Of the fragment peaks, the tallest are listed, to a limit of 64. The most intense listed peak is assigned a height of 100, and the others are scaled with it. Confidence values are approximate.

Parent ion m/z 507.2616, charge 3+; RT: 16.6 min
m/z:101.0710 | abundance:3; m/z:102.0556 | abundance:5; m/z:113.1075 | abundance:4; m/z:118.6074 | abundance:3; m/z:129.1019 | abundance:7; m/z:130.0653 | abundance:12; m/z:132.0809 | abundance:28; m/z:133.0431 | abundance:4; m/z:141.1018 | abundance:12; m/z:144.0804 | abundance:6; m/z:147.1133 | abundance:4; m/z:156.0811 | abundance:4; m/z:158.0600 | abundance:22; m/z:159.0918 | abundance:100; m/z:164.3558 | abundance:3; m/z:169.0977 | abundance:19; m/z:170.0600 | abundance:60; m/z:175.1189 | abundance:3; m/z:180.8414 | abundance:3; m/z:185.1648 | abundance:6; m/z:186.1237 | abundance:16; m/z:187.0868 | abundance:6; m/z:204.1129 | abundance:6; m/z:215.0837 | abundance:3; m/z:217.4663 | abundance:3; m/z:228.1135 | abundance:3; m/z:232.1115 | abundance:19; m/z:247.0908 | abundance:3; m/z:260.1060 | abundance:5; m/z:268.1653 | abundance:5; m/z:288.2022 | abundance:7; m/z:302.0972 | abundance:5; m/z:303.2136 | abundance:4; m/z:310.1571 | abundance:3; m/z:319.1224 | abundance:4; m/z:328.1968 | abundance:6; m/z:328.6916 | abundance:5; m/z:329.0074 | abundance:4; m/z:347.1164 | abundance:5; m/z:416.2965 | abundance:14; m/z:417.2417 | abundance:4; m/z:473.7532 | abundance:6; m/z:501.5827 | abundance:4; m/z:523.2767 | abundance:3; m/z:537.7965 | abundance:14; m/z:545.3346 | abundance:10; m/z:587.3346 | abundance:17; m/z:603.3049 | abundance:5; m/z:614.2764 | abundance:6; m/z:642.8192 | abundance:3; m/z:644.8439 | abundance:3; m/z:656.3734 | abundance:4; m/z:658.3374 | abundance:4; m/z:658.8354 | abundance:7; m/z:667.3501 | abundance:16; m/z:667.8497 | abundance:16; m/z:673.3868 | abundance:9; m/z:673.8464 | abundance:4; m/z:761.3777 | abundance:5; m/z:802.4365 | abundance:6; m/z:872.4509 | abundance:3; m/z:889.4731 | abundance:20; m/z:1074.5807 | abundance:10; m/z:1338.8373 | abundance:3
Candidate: WC[Carbamidomethyl]VK[Carbamidomethyl]SEQELRK - 75%
Precursor neutral mass: 1518.763 Da
Fragment matches: 101.07 [Q immonium] | 102.06 [E immonium] | 129.10 [y1-H2O] | 133.04 [C(cam) immonium] | 147.11 [y1] | 159.09 [W immonium] | 232.11 [internal C[Carbamidomethyl]V-CO] | 260.11 [internal C[Carbamidomethyl]V] | 303.21 [y2] | 319.12 [a2] | 328.20 [y5-H2O++] | 328.69 [y5-NH3++] | 347.12 [b2] | 416.30 [y3] | 501.58 [prec-NH3+++] | 537.80 [y8++] | 545.33 [y4] | 587.33 [y9++] | 614.28 [b4-NH3] | 656.37 [y5-NH3] | 658.34 [y10-H2O++] | 658.84 [y10-NH3++] | 667.35 [y10++] | 667.85 [y10++ M+1] | 673.39 [y5] | 802.44 [y6] | 872.45 [y7-NH3] | 889.47 [y7] | 1074.58 [y8]

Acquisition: Biological source: Salmo salar. Sample details: material: blood serum. Enzymatic digestion was performed using trypsin. Data were collected with HCD fragmentation on Q Exactive.